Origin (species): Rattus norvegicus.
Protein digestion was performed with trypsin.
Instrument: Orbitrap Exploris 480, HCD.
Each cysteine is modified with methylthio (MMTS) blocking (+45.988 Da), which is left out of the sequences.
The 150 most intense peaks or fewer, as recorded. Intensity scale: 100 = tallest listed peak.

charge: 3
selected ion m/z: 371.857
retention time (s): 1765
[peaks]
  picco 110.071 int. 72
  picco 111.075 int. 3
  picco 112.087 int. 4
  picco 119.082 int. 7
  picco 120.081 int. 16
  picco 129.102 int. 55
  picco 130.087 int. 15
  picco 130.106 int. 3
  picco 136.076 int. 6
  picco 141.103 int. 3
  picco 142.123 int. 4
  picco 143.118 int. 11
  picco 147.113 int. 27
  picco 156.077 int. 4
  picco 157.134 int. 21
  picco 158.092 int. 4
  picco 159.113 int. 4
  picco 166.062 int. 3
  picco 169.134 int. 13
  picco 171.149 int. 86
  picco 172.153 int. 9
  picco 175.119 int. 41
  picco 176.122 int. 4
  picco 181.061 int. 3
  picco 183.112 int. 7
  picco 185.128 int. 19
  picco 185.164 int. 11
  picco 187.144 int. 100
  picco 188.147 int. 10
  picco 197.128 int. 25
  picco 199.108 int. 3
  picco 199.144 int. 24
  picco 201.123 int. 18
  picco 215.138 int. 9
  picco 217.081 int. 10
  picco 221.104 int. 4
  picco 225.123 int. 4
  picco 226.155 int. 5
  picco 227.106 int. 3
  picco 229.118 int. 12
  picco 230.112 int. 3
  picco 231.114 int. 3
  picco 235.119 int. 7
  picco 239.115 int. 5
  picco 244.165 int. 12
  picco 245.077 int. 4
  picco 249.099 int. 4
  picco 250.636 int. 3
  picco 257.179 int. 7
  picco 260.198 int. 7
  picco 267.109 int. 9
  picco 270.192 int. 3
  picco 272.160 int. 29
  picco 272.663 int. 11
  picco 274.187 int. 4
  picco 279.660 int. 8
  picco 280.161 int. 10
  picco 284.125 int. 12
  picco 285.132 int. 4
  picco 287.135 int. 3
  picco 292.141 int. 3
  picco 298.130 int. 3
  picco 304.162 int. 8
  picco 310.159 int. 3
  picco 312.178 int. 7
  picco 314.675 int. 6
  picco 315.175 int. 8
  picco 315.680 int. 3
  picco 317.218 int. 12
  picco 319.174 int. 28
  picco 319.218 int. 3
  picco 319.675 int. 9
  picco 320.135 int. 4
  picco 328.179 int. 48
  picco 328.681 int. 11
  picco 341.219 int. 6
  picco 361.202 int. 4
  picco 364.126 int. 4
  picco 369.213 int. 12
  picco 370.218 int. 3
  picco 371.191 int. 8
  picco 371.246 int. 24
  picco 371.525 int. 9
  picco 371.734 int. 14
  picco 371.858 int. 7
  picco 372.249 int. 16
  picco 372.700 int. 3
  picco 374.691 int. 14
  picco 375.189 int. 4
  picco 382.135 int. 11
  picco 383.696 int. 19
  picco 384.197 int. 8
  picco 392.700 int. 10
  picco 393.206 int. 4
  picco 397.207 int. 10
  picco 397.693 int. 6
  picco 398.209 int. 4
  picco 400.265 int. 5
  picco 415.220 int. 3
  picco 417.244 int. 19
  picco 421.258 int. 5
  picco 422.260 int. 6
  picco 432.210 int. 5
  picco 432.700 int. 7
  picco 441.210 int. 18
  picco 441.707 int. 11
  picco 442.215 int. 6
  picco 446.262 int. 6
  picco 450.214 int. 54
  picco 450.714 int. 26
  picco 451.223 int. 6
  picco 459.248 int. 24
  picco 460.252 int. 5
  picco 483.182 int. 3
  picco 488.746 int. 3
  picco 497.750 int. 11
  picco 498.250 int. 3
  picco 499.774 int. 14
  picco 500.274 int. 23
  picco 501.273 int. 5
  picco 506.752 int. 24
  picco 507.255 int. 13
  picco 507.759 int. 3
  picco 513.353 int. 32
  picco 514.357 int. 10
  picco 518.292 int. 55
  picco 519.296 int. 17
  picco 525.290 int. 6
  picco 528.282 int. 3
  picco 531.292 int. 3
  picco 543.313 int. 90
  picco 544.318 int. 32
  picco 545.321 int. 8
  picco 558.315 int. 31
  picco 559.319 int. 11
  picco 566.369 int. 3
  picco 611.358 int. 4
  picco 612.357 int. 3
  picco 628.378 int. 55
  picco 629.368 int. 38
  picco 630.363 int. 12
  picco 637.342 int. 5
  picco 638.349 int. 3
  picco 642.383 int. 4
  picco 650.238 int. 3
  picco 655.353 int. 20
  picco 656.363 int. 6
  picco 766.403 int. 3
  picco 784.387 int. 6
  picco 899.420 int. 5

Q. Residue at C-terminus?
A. R = arginine.

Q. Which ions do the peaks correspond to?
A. 187.144 = a2; 110.071 = immonium H; 518.292 = y4; 450.214 = y7++; 328.179 = y5++; 175.119 = y1; 319.174 = y5-H2O++; 450.714 = y7++ M+1; 197.128 = b2-H2O; 506.752 = y8++; 655.353 = y5; 383.696 = y6-H2O++; 417.244 = y3; 441.210 = y7-H2O++; 519.296 = y4 M+1; 507.255 = y8++ M+1; 497.750 = y8-H2O++; 382.135 = internal-DEH; 328.681 = y5++ M+1; 392.700 = y6++; 188.147 = a2 M+1; 319.675 = y5-H2O++ M+1; 215.138 = b2; 304.162 = y2; 384.197 = y6-H2O++ M+1; 784.387 = y6; 637.342 = y5-H2O; 899.420 = y7; 112.087 = immonium R-NH3; 364.126 = internal-DEH-H2O; 158.092 = y1-NH3; 176.122 = y1 M+1; 507.759 = y8++ M+2; 287.135 = y2-NH3; 638.349 = y5-H2O M+1; 111.075 = immonium H M+1; 483.182 = internal-DEHT; 498.250 = y8-H2O++ M+1

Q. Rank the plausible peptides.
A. TLDEHTLER
Confidence: confident

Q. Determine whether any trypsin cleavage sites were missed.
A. No missed sites.

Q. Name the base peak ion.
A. For m/z 187.144, the assignment is a2: the first 2 residues (TL), charge 1+, minus CO.

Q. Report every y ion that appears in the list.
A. y1, y2, y3, y4, y5, y6, y7 and y8.